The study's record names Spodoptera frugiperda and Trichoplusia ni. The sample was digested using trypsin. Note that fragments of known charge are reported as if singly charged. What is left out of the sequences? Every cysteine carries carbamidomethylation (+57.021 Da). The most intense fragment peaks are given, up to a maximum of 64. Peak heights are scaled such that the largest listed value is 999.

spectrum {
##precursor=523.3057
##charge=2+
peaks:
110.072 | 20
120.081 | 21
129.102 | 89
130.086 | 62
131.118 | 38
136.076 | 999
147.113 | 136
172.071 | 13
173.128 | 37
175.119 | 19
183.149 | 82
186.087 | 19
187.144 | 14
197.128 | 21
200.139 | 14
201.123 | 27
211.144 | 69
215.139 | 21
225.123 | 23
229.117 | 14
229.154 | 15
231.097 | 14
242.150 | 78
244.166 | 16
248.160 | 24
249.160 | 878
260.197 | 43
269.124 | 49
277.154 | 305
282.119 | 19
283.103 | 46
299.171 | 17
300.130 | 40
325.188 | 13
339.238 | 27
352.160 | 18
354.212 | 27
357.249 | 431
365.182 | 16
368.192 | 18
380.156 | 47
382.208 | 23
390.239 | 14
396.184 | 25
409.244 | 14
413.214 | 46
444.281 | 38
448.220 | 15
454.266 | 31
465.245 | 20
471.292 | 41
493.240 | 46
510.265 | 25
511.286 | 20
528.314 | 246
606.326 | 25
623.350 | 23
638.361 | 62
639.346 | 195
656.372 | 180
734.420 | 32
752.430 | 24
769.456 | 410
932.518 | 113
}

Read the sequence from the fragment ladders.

The precursor, m/z 523.3057 with charge state 2+, has neutral mass 1044.597 Da.

y ladder, read from the C-terminal end, beginning with water plus a proton (19.018):
y1 147.113: +128.095 = K
y2 260.197: +113.084 = L/I
y3 357.249: +97.052 = P
y4 471.292: +114.043 = N
y5 528.314: +57.022 = G
y6 656.372: +128.058 = Q
y7 769.456: +113.084 = L/I
y8 932.518: +163.062 = Y
From the final y ion to the full peptide (MH+): 113.09 = L/I

From the N-terminus, the b series, with one proton (1.007) as its origin:
b2 277.154: +276.147 = a gap (could be L/I + Y, in either order)
b3 390.239: +113.085 = L/I

LYLQGNPLK, calculated mass 1044.597 Da, is the peptide that was matched. The steps do not tell L from I, so the letters chosen there are not shown by the ladders.

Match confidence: 99%
Ions assigned: 147.113 (y1) | 260.197 (y2) | 357.249 (y3) | 471.292 (y4) | 528.314 (y5) | 656.372 (y6) | 769.456 (y7) | 932.518 (y8) | 277.154 (b2) | 390.239 (b3) | 129.102 (y1-H2O) | 130.086 (y1-NH3) | 339.238 (y3-H2O) | 454.266 (y4-NH3) | 511.286 (y5-NH3) | 639.346 (y6-NH3) | 752.430 (y7-NH3) | 249.160 (a2) | 172.071 (internal GN) | 183.149 (internal PL-CO) | 186.087 (internal QG) | 211.144 (internal PL) | 242.150 (internal LQ) | 269.124 (internal GNP) | 299.171 (internal LQG) | 300.130 (internal QGN) | 325.188 (internal NPL) | 382.208 (internal GNPL) | 413.214 (internal LQGN) | 136.076 (immonium Y)